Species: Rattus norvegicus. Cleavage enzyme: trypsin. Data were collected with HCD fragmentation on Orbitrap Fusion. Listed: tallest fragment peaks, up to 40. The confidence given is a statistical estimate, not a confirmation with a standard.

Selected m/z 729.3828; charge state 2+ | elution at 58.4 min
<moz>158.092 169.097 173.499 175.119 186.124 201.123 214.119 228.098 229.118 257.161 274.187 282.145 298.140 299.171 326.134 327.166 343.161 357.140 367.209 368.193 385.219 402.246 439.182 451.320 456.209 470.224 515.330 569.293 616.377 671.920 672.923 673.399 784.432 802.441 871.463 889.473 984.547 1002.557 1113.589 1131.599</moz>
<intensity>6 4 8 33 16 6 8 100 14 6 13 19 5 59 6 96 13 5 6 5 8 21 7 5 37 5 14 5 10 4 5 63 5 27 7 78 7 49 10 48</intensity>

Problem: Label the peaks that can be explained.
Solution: 175.119 is y1 +R | 274.187 is y2 +V | 402.246 is y3 +Q | 515.330 is y4 +I | 616.377 is y5 +T | 673.399 is y6 +G | 802.441 is y7 +E | 889.473 is y8 +S | 1002.557 is y9 +L | 1131.599 is y10 +E | 228.098 is b2 +[+42.0106]-AN | 327.166 is b3 +V | 456.209 is b4 +E | 569.293 is b5 +L | 158.092 is y1-NH3 | 257.161 is y2-NH3 | 385.219 is y3-NH3 | 784.432 is y7-H2O | 871.463 is y8-H2O | 984.547 is y9-H2O | 1113.589 is y10-H2O | 439.182 is b4-NH3 | 299.171 is a3 | 186.124 is int. NV-CO | 201.123 is int. LS | 214.119 is int. NV | 229.118 is int. VE | 343.161 is int. NVE

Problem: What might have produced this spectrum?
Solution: [+42.0106]-ANVELSEGTIQVR
Certainty: 0.99

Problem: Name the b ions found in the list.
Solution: b2, b3, b4 and b5.